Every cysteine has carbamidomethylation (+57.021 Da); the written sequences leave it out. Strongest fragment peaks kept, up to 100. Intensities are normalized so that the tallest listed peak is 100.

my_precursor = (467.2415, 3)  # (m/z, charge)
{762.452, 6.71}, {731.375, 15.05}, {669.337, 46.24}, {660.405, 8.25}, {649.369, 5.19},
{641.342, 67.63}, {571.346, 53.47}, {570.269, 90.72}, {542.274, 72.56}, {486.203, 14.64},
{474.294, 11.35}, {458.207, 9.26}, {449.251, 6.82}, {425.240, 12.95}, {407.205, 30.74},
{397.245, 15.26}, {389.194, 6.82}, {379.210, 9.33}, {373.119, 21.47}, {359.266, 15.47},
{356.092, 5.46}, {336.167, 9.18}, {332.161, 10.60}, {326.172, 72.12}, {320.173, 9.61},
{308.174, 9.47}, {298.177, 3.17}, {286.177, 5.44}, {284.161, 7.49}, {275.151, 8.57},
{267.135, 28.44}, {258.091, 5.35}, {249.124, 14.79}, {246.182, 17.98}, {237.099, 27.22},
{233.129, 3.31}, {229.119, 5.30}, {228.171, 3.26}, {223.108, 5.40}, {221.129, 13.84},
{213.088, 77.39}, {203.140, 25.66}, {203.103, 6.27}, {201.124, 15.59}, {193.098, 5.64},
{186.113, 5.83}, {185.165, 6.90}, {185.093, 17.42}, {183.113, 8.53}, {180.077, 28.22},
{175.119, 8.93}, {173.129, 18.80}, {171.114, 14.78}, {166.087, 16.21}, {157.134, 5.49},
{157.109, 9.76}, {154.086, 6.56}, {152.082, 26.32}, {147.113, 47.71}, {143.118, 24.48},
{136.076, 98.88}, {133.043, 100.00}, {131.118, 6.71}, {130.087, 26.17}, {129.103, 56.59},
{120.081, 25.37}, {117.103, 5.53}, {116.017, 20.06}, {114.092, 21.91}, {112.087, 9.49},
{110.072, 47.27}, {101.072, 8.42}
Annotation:
m/z 147.113: y1 +K
m/z 246.182: y2 +V
m/z 359.266: y3 +L
m/z 474.294: y4 +D
m/z 571.346: y5 +P
m/z 286.177: y5++
m/z 731.375: y6 +C
m/z 320.173: b2 +RY
m/z 407.205: b3 +S
m/z 570.269: b4 +Y
m/z 669.337: b5 +V
m/z 129.103: y1-H2O
m/z 130.087: y1-NH3
m/z 228.171: y2-H2O
m/z 389.194: b3-H2O
m/z 379.210: a3
m/z 542.274: a4
m/z 641.342: a5
m/z 326.172: internal PDL
m/z 373.119: internal CPD
m/z 425.240: internal PDLV
m/z 486.203: internal CPDL
m/z 112.087: immonium R-NH3
m/z 133.043: immonium C(cam)
m/z 136.076: immonium Y
Suggested sequence: RYSYVCPDLVK
P(correct): 0.99
Mods: only the fixed ones; Molecular formula: C63H98N16O18S; Error: +4.4 ppm; Intensity explained: 58%; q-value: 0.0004; Precursor neutral mass: 1398.703 Da; Termini: one end was not made by the enzyme

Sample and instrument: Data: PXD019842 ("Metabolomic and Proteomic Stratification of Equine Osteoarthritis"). This one is from Equus caballus. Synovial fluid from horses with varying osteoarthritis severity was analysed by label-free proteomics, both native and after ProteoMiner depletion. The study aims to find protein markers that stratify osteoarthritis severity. Experimental condition: material: synovial fluid; extract: ProteoMiner depleted. Proteins were cut into peptides with trypsin. The mass spectrometer was Q Exactive.